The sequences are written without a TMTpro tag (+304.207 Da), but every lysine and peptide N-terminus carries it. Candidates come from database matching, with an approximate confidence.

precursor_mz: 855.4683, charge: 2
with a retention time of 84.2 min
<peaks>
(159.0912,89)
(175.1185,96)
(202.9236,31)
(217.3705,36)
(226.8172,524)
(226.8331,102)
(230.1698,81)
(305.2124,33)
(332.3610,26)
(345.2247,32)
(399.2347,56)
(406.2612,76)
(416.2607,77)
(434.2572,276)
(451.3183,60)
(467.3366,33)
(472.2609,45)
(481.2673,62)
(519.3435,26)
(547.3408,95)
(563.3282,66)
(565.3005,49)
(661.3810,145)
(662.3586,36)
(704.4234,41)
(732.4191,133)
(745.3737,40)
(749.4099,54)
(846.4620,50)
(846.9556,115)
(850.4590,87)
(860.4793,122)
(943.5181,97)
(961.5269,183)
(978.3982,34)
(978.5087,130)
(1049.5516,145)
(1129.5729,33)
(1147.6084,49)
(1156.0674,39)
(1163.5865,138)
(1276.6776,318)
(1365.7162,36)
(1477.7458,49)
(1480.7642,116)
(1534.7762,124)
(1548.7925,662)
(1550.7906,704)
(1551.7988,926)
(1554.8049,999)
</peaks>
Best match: ELNAQTWFAGLR
Confidence: almost certain
Modifications: only the fixed ones
Mass error: -0.1 ppm
Explained intensity: 36%
Bonds covered: 10 of 11
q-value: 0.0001
Observed mass: 1708.922 Da
Order taken from the database: G10-L11
Explained peaks: 159.0912 = Imm-W, 175.1185 = y1, 305.2124 = whole tag, 345.2247 = y3, 399.2347 = y4-NH3, 406.2612 = a1, 416.2607 = y4, 434.2572 = b1, 519.3435 = a2, 547.3408 = b2, 563.3282 = y5, 661.3810 = b3, 704.4234 = a4, 732.4191 = b4, 749.4099 = y6, 846.4620 = p-H2O++, 846.9556 = p-NH3++, 850.4590 = y7, 860.4793 = b5, 943.5181 = b6-H2O, 961.5269 = b6, 978.5087 = y8, 1049.5516 = y9, 1147.6084 = b7, 1163.5865 = y10, 1276.6776 = y11, 1365.7162 = b9

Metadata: Digestion of the proteins employed trypsin. Instrument for these spectra: Orbitrap Fusion Lumos.